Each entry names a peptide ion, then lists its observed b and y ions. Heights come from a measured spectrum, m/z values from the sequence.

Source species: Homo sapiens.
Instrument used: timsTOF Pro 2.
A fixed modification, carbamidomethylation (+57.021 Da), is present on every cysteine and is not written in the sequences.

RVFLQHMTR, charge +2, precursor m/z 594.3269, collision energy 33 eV
276.167(100.0) = y2
516.329(62.8) = b4
644.388(93.0) = b5
781.447(36.4) = b6
1013.535(86.0) = b8

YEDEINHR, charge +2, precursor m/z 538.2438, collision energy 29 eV
293.113(44.7) = b2
312.178(32.7) = y2
408.140(77.3) = b3
426.221(35.8) = y3
537.183(40.9) = b4
539.305(28.6) = y4
668.347(100.0) = y5
764.310(14.5) = b6
783.374(80.8) = y6
901.369(6.6) = b7
912.417(37.4) = y7

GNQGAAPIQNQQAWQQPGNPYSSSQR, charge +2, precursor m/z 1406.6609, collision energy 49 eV
499.226(59.1) = b6
564.274(66.7) = y5
1079.523(57.6) = b11
1092.507(100.0) = y10
1207.581(45.5) = b12
1220.565(52.3) = y11
1278.619(32.6) = b13

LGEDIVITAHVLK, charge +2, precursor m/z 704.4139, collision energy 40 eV
300.155(32.3) = b3
359.265(32.0) = y3
415.182(100.0) = b4
496.324(59.4) = y4
528.266(35.8) = b5
567.361(47.9) = y5
627.335(24.6) = b6
668.409(64.8) = y6
740.419(34.2) = b7
781.493(88.8) = y7
841.467(21.1) = b8
880.561(68.4) = y8
993.646(54.6) = y9
1049.563(40.3) = b10
1108.672(63.9) = y10
1148.631(48.2) = b11
1237.715(9.3) = y11
1294.737(44.7) = y12

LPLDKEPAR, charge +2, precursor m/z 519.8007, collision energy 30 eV
439.255(46.5) = b4
472.251(84.5) = y4
567.350(46.5) = b5
600.346(49.6) = y5
715.373(100.0) = y6
828.457(97.7) = y7
925.510(52.7) = y8

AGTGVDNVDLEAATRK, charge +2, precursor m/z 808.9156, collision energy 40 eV
386.203(63.4) = b5
404.262(83.2) = y3
475.299(71.8) = y4
501.230(77.1) = b6
546.336(63.4) = y5
675.378(88.5) = y6
714.342(79.4) = b8
788.462(93.9) = y7
829.369(100.0) = b9
903.489(53.4) = y8
1002.558(42.7) = y9
1071.495(55.0) = b11
1116.601(61.8) = y10
1231.628(26.0) = y11

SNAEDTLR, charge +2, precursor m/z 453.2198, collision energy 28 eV
273.119(57.5) = b3
389.251(25.4) = y3
504.278(100.0) = y4
633.320(52.4) = y5
704.357(58.4) = y6
818.400(25.1) = y7

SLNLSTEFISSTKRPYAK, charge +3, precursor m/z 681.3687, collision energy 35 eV
315.166(45.1) = b3
478.266(34.6) = y4
515.282(21.0) = b5
634.367(28.0) = y5
764.412(100.0) = y13++
912.978(49.0) = b16++
921.491(32.2) = y16++
1037.574(22.4) = y9

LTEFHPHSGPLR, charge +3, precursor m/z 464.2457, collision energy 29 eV
382.214(40.2) = y7++
385.256(19.0) = y3
442.277(17.4) = y4
524.278(44.4) = y9++
529.309(74.7) = y5
588.799(100.0) = y10++
639.323(33.3) = y11++
763.421(42.4) = y7
900.480(46.0) = y8

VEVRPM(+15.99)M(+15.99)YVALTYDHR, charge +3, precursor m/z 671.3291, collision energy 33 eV
229.118(100.0) = b2
427.205(52.8) = y3
438.209(85.6) = b7++
519.741(67.6) = b8++
569.275(39.2) = b9++
569.288(97.6) = y9++
590.268(43.2) = y4
604.794(44.8) = b10++
691.316(51.2) = y5
728.376(50.8) = b6
804.400(61.2) = y6
875.411(25.6) = b7
875.437(39.2) = y7
892.435(45.2) = y14++
974.505(29.2) = y8
1038.475(31.6) = b8
1137.543(31.2) = b9
1137.569(22.4) = y9
1208.580(30.8) = b10

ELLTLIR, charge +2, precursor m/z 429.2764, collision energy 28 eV
288.203(47.2) = y2
401.287(100.0) = y3
502.335(63.7) = y4
615.419(67.4) = y5
728.503(34.8) = y6

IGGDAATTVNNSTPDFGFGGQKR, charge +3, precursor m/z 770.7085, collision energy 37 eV
343.161(47.6) = b4
448.741(93.5) = y8++
485.235(31.9) = b6
488.294(34.1) = y4
554.780(30.6) = y10++
586.283(42.8) = b7
648.820(75.1) = y12++
687.331(37.1) = b8
749.405(34.9) = y7
762.863(100.0) = y14++
812.397(34.1) = y15++
862.921(42.4) = y16++
896.474(32.7) = y8
913.445(46.7) = y17++
948.964(72.9) = y18++
984.482(39.7) = y19++
1070.506(33.6) = y21++
1099.017(88.6) = y22++
1108.553(32.7) = y10
1202.565(34.5) = b13
1209.601(31.4) = y11
1296.633(31.9) = y12
1299.618(12.7) = b14
1410.676(27.1) = y13
1524.719(28.4) = y14

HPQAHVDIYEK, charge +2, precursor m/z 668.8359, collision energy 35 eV
276.155(73.2) = y2
363.178(76.8) = b3
439.219(59.8) = y3
552.303(100.0) = y4
766.398(86.6) = y6
785.369(67.7) = b7
898.453(54.9) = b8
903.457(78.0) = y7
974.494(71.3) = y8
1061.516(59.1) = b9
1102.553(41.5) = y9
1190.559(49.4) = b10
1199.605(73.8) = y10